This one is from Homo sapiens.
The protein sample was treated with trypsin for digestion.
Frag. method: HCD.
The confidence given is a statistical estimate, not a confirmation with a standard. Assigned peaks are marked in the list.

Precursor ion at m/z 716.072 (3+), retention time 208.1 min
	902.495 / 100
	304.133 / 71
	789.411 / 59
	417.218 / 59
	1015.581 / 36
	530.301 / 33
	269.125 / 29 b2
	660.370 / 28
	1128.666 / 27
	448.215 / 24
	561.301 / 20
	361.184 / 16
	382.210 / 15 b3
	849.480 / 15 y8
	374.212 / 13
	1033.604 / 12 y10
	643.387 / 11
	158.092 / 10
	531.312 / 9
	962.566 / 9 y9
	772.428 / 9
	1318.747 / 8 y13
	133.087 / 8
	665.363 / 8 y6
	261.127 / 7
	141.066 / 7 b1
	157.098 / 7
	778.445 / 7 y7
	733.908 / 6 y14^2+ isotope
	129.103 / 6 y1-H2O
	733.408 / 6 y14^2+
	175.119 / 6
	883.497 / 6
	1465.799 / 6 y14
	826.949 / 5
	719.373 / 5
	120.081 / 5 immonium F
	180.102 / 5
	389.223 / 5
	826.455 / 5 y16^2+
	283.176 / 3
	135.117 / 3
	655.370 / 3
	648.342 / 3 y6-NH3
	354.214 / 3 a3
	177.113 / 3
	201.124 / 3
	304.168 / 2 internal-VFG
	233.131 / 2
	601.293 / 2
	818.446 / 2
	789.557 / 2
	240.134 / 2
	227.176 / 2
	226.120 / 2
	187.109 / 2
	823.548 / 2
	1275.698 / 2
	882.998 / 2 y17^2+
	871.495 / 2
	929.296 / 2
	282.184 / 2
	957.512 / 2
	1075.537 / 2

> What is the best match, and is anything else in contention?
(carb)-PQILSVFGDIALAIGGEFKK
Conf.: firm, 99%
Alternatives: none close

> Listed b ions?
b1, b2 and b3.

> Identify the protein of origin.
Importin subunit beta-1 (KPNB1, Q14974), residues 711 to 730.

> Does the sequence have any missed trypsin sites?
No cut occurred after K19, so the count is 1.